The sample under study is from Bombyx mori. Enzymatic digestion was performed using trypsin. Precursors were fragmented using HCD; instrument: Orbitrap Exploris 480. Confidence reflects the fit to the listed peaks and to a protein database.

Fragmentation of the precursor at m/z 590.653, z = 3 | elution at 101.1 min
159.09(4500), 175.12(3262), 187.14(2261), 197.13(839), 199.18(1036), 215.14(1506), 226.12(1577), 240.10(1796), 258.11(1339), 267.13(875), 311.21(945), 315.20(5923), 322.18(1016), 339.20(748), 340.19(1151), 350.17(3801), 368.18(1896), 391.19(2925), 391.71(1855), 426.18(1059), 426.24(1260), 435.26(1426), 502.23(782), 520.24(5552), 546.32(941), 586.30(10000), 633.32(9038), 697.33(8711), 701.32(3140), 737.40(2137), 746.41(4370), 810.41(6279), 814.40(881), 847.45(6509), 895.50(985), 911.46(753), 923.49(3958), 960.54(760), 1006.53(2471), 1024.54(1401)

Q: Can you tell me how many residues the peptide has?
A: It contains 16 residues.

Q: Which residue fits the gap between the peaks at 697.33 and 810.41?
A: The gap amounts to 113.08; the matching residue is leucine or isoleucine (L/I) at residue mass 113.08.

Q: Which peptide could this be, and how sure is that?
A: GPVRDGDILTLLESER (high, 99%)

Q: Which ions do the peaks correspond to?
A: y1 = 175.12, internal LT-CO = 187.14, internal PV = 197.13, internal LT = 215.14, y3 = 391.19, y4-H2O = 502.23, y4 = 520.24, y5 = 633.32, b7 = 697.33, y6 = 746.41, b8 = 810.41, y7 = 847.45, a9 = 895.50, b9 = 923.49, y8 = 960.54, b10-H2O = 1006.53, b10 = 1024.54

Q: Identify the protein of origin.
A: Small ribosomal subunit protein eS28 (RpS28, Q6PS50), residues 44 to 59.

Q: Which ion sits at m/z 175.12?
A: The ion y1 accounts for m/z 175.12: the last residue (R), charge 1+.